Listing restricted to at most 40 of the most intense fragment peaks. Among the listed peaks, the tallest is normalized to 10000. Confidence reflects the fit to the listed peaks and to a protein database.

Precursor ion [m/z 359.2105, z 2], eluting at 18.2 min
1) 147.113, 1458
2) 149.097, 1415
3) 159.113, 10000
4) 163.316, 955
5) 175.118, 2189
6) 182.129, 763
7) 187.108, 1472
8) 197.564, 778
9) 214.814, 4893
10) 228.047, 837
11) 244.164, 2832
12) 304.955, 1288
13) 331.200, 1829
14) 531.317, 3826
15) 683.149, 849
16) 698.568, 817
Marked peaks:
147.113 → y1 +K
244.164 → y2 +P
331.200 → y3 +S
531.317 → y5 +SL
187.108 → b2 +SV
159.113 → a2
Best candidate: SVSLSPK [secure, 99%]
Calculated mass: 716.4069 Da | Share of listed intensity explained: 59% | Bonds covered: 4 of 6 | Source protein: Siderophore exporter MmpL4 (mmpL4, P9WJV3) | Protein positions: 57-63 | Organism: Mycobacterium tuberculosis

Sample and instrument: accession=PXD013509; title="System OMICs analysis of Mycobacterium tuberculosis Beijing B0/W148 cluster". Species sampled: Mycobacterium tuberculosis. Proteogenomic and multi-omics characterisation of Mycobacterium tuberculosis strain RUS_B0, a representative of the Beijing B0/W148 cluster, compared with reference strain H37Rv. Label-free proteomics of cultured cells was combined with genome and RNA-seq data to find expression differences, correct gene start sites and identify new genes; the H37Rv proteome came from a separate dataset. Experimental condition: material: cells; medium: Middlebrook 7H9 with OADC; extract: whole-cell lysate, in-gel trypsin digest. For digestion, trypsin was used. The mass spectrometer used for acquisition was Q Exactive.